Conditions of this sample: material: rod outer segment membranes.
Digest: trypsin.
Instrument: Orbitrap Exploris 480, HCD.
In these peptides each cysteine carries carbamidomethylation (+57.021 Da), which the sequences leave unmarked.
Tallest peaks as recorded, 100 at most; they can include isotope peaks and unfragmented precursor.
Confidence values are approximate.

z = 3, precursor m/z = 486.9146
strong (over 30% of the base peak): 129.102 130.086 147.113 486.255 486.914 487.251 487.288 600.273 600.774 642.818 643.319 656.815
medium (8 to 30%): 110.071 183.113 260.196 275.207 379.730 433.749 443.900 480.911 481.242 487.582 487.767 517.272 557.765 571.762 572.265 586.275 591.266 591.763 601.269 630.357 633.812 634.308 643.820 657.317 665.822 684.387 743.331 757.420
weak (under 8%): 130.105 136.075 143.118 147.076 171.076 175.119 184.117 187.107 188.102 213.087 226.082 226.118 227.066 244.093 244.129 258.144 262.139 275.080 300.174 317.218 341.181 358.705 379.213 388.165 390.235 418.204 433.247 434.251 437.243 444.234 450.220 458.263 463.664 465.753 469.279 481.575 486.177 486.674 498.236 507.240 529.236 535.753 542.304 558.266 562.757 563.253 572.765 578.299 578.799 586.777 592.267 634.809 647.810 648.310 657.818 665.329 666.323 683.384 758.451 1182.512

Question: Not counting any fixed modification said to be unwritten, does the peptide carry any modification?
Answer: Negative.

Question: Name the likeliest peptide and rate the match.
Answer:
1. ENREVDRNEGLK	99%

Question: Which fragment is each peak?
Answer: y(1) (147.113), y(2) (260.196), y(3) (317.218), y(6)^2 (358.705), y(8)^2 (465.753), y(11)^3 (443.900), b(2) (244.093), b(4) (529.236), b(6) (743.331), b(7)^2 (450.220), b(8)^2 (507.240), b(9)^2 (571.762), b(10)^2 (600.273), b(11)^2 (656.815), y(1)-18 (129.102), y(1)-17 (130.086), b(2)-18 (226.082), b(2)-17 (227.066), b(8)-18^2 (498.236), b(9)-18^2 (562.757), b(10)-17 (1182.512), b(10)-18^2 (591.266), b(10)-17^2 (591.763), b(11)-18^2 (647.810), parent-18^3 (480.911), parent-17^3 (481.242), parent^3 (486.914), y(1)-18+i (130.105), y(11)^3+i (444.234), parent-17^3+i (481.575), parent^3+i (487.251), parent^3+2i (487.582), b(9)^2+i (572.265), b(9)^2+2i (572.765), b(10)-17^2+i (592.267), b(10)^2+i (600.774), b(11)-18^2+i (648.310), b(11)^2+i (657.317), b(11)^2+2i (657.818)